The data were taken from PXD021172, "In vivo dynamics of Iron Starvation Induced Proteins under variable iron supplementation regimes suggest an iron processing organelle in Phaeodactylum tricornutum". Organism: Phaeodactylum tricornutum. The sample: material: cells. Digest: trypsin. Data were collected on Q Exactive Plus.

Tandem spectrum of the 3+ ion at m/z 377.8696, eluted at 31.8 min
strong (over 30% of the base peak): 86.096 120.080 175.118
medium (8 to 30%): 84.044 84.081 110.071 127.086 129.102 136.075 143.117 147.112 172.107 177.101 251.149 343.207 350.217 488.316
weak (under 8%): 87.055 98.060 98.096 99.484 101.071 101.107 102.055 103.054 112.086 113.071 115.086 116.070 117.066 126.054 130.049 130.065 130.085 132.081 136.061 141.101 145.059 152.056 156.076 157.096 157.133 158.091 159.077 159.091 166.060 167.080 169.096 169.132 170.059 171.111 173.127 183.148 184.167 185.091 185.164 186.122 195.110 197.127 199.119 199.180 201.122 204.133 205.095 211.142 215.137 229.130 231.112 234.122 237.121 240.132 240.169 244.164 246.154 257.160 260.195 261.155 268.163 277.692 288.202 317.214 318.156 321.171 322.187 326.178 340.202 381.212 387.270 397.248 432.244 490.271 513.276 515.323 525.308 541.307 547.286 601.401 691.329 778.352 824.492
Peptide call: IHVYEFPAR
How sure: 99%
Formula: C54H78N14O13
Theoretical neutral mass: 1130.5873 Da
Precursor error: -0.3 ppm
Share of listed intensity explained: 57%
Cleavages seen: 7 of 8
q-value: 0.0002
Protein: Apyrase (PTTT1_LOCUS17565, A0A8J9X5Q1)
Position in protein: 71-79
Observed mass: 1130.587 Da
Residues whose order the peaks leave open: I1-H2
Annotated peaks: {"175.118": "y1", "246.154": "y2", "343.207": "y3", "172.107": "y3++", "490.271": "y4", "251.149": "b2", "350.217": "b3", "513.276": "b4", "158.091": "y1-NH3", "229.130": "y2-NH3", "326.178": "y3-NH3", "141.101": "int(PA-CO)", "169.096": "int(PA)", "84.044": "Imm-E-H2O", "86.096": "Imm-L/I", "102.055": "Imm-E", "110.071": "Imm-H", "112.086": "Imm-R-NH3", "120.080": "Imm-F", "136.075": "Imm-Y"}